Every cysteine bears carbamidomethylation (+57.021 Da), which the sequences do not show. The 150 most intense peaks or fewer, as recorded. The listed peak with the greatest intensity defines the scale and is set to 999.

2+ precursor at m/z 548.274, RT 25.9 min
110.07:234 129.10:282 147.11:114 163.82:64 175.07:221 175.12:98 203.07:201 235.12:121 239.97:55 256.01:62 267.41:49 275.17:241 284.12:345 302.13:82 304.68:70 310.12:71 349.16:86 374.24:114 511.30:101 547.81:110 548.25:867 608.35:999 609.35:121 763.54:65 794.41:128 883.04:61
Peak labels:
imm H 110.07
y1-H2O 129.10
y1 147.11
a2 175.07
b2 203.07
internal-PH 235.12
b3-H2O 284.12
b3 302.13
y5^2 304.68
internal-PHN 349.16
y3 374.24
y4 511.30
y5 608.35
y7 794.41
Leading candidate: DSVADPHNLK
Estimated probability: 0.99
Modified residues: none | Formula: C46H74N14O17 | Monoisotopic mass: 1094.5356 Da | Measured neutral mass: 1094.533 Da | Stretches of unproven order: D1-S2, A4-D5, N8-L9

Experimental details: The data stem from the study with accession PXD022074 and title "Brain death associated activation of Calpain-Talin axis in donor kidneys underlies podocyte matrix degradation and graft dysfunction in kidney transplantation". Sampled organism(s): Homo sapiens. Sample details: run type: fraction series; material: kidney cortex biopsy, pooled; fraction: gel slice 17. Proteins were cut into peptides with trypsin. The spectra were recorded on Q Exactive HF.